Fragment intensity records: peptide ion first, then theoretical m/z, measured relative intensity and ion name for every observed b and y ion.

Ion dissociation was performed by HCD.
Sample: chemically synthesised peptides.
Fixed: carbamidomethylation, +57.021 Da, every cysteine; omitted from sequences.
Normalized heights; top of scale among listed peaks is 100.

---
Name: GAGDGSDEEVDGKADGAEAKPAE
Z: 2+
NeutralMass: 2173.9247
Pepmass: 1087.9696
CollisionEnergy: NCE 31
mz: [129.066,148.060,186.087,219.098,301.114,316.150,358.136,444.245,445.168,515.282,560.195,644.325,689.237,715.362,772.384,808.376,818.280,830.832,865.889,866.351,887.411,909.405,917.348,930.398,937.916,958.448,978.924,1023.940,1032.375,1086.543,1143.564,1217.492,1258.591,1288.529,1357.659,1403.556,1486.702,1531.614,1660.657,1731.694,1859.789]
I: [4,2,2,9,6,100,2,18,4,11,7,6,5,2,12,2,8,2,1,5,5,1,7,4,7,8,2,3,9,1,11,3,10,4,4,7,2,2,2,4,4]
ann: ["b2","y1","b3","y2","b4","y3","b5","y4","b6","y5","b7","y6","b8","y7","y8","y16^2+","b9","b18^2+","y17^2+","b19^2+","y9","y18^2+","b10","b20^2+","y19^2+","y10","b21^2+","y21^2+","b11","y11","y12","b13","y13","b14","y14","b15","y15","b17","b18","b19","b20"]

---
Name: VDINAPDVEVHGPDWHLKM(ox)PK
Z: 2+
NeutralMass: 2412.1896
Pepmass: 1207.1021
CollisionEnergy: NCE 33
mz: [215.103,244.166,328.187,391.201,442.230,513.267,519.296,632.380,769.439,824.415,844.932,950.972,953.457,955.518,986.491,1012.005,1043.512,1085.523,1100.054,1167.598,1189.585,1224.619,1246.606,1361.678,1458.686]
I: [15,46,20,85,49,80,44,15,14,13,31,100,18,55,19,54,19,22,55,41,61,74,16,43,41]
ann: ["b2","y2","b3","y3","b4","b5","y4","y5","y6","b8","y14^2+","y16^2+","b9","y7","y17^2+","b18^2+","y18^2+","b19^2+","y19^2+","y9","b11","y10","b12","y11","b14"]

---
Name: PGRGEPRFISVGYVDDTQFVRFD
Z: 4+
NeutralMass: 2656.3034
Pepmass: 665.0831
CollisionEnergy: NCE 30
mz: [134.045,155.081,281.113,437.214,449.238,505.780,536.283,549.296,598.830,616.308,621.293,627.341,683.351,708.017,708.873,758.407,793.073,811.410,815.920,873.434,912.457,923.958,987.987,1027.484,1142.511]
I: [12,4,7,34,3,5,28,13,18,10,4,92,64,5,100,35,12,24,31,42,15,11,15,6,17]
ann: ["y1","b2","y2","y3","b8^2+","b9^2+","y4","b10^2+","b11^2+","b17^3+","y10^2+","b12^2+","y5","b19^3+","b13^2+","b14^2+","b21^3+","y6","b15^2+","b16^2+","y7","b17^2+","b18^2+","y8","y9"]

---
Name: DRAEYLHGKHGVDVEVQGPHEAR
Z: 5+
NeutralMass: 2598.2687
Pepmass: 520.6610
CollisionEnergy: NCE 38
mz: [175.119,246.156,256.632,305.159,333.670,343.172,375.199,397.699,412.870,422.211,443.214,445.893,447.233,455.234,471.725,472.215,493.576,510.587,511.754,512.258,526.599,535.773,561.289,569.613,604.302,609.310,617.978,618.802,632.813,635.278,666.332,668.336,682.347,739.860,748.362,765.376,789.395,794.390,853.916,885.421,893.459,942.443,1022.501,1070.538]
I: [46,46,20,23,26,7,33,9,12,13,13,35,16,14,5,83,23,7,10,41,8,5,10,5,4,49,4,7,9,85,100,17,13,18,51,5,6,53,7,8,22,4,15,7]
ann: ["y1","y2","y4^2+","y5^2+","y6^2+","b3","y3","y7^2+","y11^3+","b11^3+","b7^2+","y12^3+","y8^2+","b12^3+","b8^2+","b4","b13^3+","y14^3+","y9^2+","y4","b14^3+","b9^2+","y10^2+","b15^3+","b10^2+","y5","y17^3+","y11^2+","b11^2+","b5","y6","y12^2+","b12^2+","b13^2+","b6","y14^2+","b14^2+","y7","b15^2+","b7","y8","b8","y9","b9"]

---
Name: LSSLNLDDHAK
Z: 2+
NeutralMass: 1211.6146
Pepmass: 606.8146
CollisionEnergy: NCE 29
mz: [147.113,201.123,218.150,288.155,355.209,406.698,463.241,470.236,498.243,506.757,515.282,550.273,585.263,698.347,812.390,925.474,995.479,1012.506,1099.538]
I: [8,40,7,14,15,8,12,12,15,36,3,44,36,36,100,31,9,55,31]
ann: ["y1","b2","y2","b3","y3","y7^2+","y8^2+","y4","b9^2+","y9^2+","b5","y10^2+","y5","y6","y7","y8","b9","y9","y10"]

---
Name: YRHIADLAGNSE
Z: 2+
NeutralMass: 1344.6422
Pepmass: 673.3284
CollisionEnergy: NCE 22
mz: [235.092,406.157,477.194,556.286,570.315,599.802,641.352,756.379,869.463,940.500,1111.564]
I: [40,20,40,80,40,100,20,40,40,80,20]
ann: ["y2","y4","y5","b10^2+","b4","b11^2+","b5","b6","b7","b8","b10"]

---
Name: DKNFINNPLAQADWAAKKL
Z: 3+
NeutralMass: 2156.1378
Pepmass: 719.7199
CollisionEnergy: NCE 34
mz: [132.102,244.129,260.197,358.172,358.726,366.687,388.292,416.240,423.709,451.758,459.329,472.235,505.241,515.788,530.366,551.306,564.296,618.325,656.375,713.396,716.445,732.367,770.418,826.960,831.472,846.410,900.494,902.509,957.515,1013.529,1030.568,1056.547,1101.605,1127.584,1214.689,1311.742,1441.707,1539.828]
I: [11,41,69,36,11,5,43,5,58,6,37,18,26,5,40,8,3,29,23,5,48,33,7,4,26,100,9,41,5,24,35,10,78,7,12,25,4,4]
ann: ["y1","b2","y2","b3","y6^2+","b6^2+","y3","y7^2+","b7^2+","y8^2+","y4","b8^2+","b4","y9^2+","y5","y10^2+","b10^2+","b5","y12^2+","y13^2+","y6","b6","y14^2+","y15^2+","y7","b7","y16^2+","y8","y17^2+","b18^2+","y9","b9","y10","b10","y11","y12","b13","y14"]

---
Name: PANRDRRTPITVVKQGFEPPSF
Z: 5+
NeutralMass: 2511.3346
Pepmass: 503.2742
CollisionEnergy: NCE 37
mz: [166.086,253.118,283.140,323.178,350.171,393.223,426.906,433.739,439.241,447.224,459.928,492.951,535.650,554.268,578.336,589.331,597.343,639.855,646.366,689.389,738.923,802.971]
I: [100,5,2,1,2,4,12,2,5,2,15,22,6,22,12,4,7,4,9,37,30,6]
ann: ["y1","y2","b3","b8^3+","y3","b10^3+","b11^3+","b7^2+","b4","y4","b12^3+","b13^3+","b14^3+","b5","b15^3+","b10^2+","b16^3+","b11^2+","b17^3+","b12^2+","b13^2+","b14^2+"]

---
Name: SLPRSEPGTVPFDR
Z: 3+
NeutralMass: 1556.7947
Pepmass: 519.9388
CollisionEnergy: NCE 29
mz: [175.119,201.123,267.637,290.146,317.171,412.717,437.214,444.732,463.241,534.267,633.336,670.352,679.347,734.383,791.405,824.426,888.457,925.474,1024.542]
I: [9,13,38,1,2,1,8,4,6,100,6,30,81,3,3,8,3,16,8]
ann: ["y1","b2","y4^2+","y2","y5^2+","b8^2+","y3","y8^2+","b9^2+","y4","y5","b6","y12^2+","y6","y7","b8","y8","b9","b10"]

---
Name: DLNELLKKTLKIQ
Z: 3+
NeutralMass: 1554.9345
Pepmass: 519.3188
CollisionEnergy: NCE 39
mz: [147.076,229.118,260.160,365.745,388.255,429.792,472.204,486.334,501.340,542.876,602.387,607.398,648.898,664.419,730.482,858.577,971.661]
I: [100,40,44,8,28,12,8,8,16,20,24,28,4,48,32,24,12]
ann: ["y1","b2","y2","y6^2+","y3","y7^2+","b4","y8^2+","y4","y9^2+","y5","y10^2+","b11^2+","y11^2+","y6","y7","y8"]

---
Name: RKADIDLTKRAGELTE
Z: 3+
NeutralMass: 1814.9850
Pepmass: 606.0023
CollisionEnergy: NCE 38
mz: [148.060,236.137,249.108,285.203,292.679,350.193,356.240,406.735,471.267,559.314,584.352,599.357,634.875,663.386,699.378,727.907,775.394,784.449,812.462,834.973,903.489,913.510,1004.537,1041.605,1117.621,1232.648]
I: [47,5,38,1,3,13,3,4,41,2,8,6,1,6,49,100,5,21,11,3,6,2,7,1,2,1]
ann: ["y1","b4^2+","y2","b2","b5^2+","b6^2+","b3","b7^2+","b4","y10^2+","b5","b10^2+","b11^2+","b12^2+","b6","b13^2+","y7","b14^2+","b7","b15^2+","y8","b8","y9","b9","y10","y11"]

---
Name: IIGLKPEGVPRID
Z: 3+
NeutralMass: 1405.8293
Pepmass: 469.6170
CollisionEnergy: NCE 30
mz: [227.175,250.645,284.197,441.738,500.283,505.785,562.327,590.838,647.380,656.373,785.415,808.493,882.468,1010.563]
I: [11,2,3,13,19,25,1,57,36,10,4,2,100,1]
ann: ["b2","y4^2+","b3","y8^2+","y4","y9^2+","y10^2+","y11^2+","y12^2+","y6","y7","b8","y8","y9"]

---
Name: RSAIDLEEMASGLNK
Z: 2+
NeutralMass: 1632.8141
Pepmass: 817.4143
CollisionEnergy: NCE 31
mz: [147.113,261.156,374.240,428.262,431.261,457.733,518.293,523.253,543.289,558.771,589.330,602.287,656.373,687.340,720.371,785.415,849.413,914.458,1045.498,1091.540,1116.535,1203.567,1260.589,1373.673,1487.716]
I: [45,100,18,19,33,9,34,8,91,18,30,8,9,7,18,54,9,69,39,37,55,41,73,61,30]
ann: ["y1","y2","y3","b4","y4","b8^2+","y5","b9^2+","b5","b10^2+","y6","b11^2+","b6","b13^2+","y7","b7","y8","b8","b9","y10","b10","b11","b12","b13","b14"]